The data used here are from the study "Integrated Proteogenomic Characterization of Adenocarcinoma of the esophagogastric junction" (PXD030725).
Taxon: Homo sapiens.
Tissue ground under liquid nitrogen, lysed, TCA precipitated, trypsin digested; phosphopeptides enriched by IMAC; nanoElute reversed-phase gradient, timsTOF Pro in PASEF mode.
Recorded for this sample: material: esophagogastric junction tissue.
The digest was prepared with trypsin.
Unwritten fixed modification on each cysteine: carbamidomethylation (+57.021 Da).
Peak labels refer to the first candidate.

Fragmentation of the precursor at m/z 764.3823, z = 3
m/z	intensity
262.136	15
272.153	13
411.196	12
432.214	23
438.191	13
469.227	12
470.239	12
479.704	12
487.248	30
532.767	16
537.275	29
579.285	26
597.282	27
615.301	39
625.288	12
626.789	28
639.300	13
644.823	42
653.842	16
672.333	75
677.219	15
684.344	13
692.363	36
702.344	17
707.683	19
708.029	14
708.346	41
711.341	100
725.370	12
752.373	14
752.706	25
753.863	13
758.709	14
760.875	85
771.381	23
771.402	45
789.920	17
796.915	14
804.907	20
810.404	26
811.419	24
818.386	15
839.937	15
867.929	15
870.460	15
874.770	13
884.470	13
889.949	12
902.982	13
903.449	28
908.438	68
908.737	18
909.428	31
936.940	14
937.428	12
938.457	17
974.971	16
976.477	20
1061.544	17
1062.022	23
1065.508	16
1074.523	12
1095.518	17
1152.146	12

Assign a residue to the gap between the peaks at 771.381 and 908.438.
Measured gap 137.057 versus residue mass 137.059: a match to histidine (H).

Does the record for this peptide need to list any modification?
Negative.

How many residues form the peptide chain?
The peptide is 23 residues long.

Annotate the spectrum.
262.136 (y2), 487.248 (y4), 615.301 (y6), 672.333 (y7), 771.402 (y8), 870.460 (y9), 692.363 (y14++), 974.971 (y19++), 707.683 (y21+++), 537.275 (b6), 684.344 (b7), 771.381 (b8), 908.438 (b9), 597.282 (b12++), 653.842 (b13++), 711.341 (b14++), 760.875 (b15++), 810.404 (b16++), 752.373 (y15-NH3++), 1074.523 (b11-H2O), 644.823 (b13-H2O++), 702.344 (b14-H2O++), 758.709 (precursor-NH3+++)

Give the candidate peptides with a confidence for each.
AVTAGHFSHPSTIDVVGGAPQDK
Chance of being right: 99%